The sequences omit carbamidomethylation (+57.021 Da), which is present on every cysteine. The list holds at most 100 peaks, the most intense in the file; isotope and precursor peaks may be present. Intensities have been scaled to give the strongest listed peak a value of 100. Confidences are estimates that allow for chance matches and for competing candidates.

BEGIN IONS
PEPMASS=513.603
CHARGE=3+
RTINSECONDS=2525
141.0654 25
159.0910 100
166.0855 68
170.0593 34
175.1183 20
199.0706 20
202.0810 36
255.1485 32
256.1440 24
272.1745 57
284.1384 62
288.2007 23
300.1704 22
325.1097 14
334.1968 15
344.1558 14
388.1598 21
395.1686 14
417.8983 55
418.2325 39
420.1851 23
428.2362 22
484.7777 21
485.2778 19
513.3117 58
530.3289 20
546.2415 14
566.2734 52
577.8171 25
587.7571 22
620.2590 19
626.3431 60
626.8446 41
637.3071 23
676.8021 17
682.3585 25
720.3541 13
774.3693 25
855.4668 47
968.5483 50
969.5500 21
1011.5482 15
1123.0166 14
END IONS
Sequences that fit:
  ASEPWITSHLELR | 99%
Chemical formula: C69H107N19O21 | Intensity explained: 45% | Bonds covered: 8 of 12 | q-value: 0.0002 | Species: Mycolicibacterium smegmatis | Stretches of unproven order: A1-E3, T7-S8, L10-E11
Peak annotations: 159.09: imm W, 626.34: y10++, 417.90: y10+++, 968.55: y8, 855.47: y7, 626.84: y10++ isotope, 418.23: y10+++ isotope, 141.07: b2-H2O, 577.82: y9++, 288.20: y2, 428.24: y7++, 969.55: y8 isotope, 484.78: y8++, 530.33: y4, 175.12: y1, 485.28: y8++ isotope, 334.20: y5++

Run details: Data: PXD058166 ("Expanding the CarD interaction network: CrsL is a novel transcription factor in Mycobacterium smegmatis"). Species: Mycolicibacterium smegmatis. Sample conditions: material: cells; genotype: wild type (untagged); time: stationary phase (24 h); medium: Middlebrook 7H9 with 0.2% glycerol and 0.05% Tween 80; extract: anti-FLAG immunoprecipitation eluate. Digestion protease: trypsin. Spectra were acquired by HCD fragmentation; the instrument was Orbitrap Fusion Lumos.